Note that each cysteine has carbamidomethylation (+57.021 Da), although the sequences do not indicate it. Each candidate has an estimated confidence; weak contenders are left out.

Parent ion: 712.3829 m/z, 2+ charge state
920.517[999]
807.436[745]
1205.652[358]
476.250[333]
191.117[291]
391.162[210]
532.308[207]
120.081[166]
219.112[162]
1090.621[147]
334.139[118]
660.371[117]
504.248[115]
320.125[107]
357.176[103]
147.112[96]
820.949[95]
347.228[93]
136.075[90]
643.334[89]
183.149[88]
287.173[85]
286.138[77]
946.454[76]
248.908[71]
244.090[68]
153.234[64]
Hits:
#1 AFDGIIFQGQSLK (prob. 0.99)
PTMs: none
Formula: C66H102N16O19
Mass error: +0.4 ppm
Matched intensity: 86%
Backbone bonds with an ion: 9 of 12
Source protein: Splicing factor U2AF 65 kDa subunit (U2AF2, P26368)
Location: 213-225
Measured neutral mass: 1422.751 Da
Specificity: one end was not made by the enzyme
Peak identities:
- y(1), 147.112
- y(3), 347.228
- y(5), 532.308
- y(6), 660.371
- y(7), 807.436
- y(8), 920.517
- y(10), 1090.621
- y(11), 1205.652
- b(2), 219.112
- b(3), 334.139
- b(4), 391.162
- b(5), 504.248
- y(6)-NH3, 643.334
- a(2), 191.117
- a(5), 476.250
- internal DGI, 286.138
- internal FDG, 320.125
- imm(F), 120.081

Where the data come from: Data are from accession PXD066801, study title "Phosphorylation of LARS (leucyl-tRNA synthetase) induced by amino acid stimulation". The sample analysed here came from Homo sapiens. Conditions of this sample: strain: HEK293T; material: cells; genotype: overexpression of FLAG-tagged LARS; extract: anti-FLAG affinity purification, in-gel digest of LARS band. Proteolysis was carried out with trypsin. Measured on Orbitrap Eclipse.